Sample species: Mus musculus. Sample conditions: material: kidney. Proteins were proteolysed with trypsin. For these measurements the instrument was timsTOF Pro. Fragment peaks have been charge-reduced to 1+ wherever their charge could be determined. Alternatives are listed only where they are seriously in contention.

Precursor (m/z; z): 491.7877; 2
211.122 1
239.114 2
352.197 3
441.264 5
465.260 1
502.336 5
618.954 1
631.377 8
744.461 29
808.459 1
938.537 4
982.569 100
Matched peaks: 982.569 is p, 744.461 is y5, 631.377 is y4, 441.264 is y6++, 502.336 is y3, 352.197 is b3, 239.114 is b2, 808.459 is b6, 211.122 is a2
Top candidate: THLELK(hib)R (confidence 0.90)
Modifications: hydroxyisobutyrylation on K6 | Chemical formula: C43H75N13O13 | Monoisotopic mass: 981.5607 Da | Error: +0.1 ppm | Share of listed intensity explained: 96%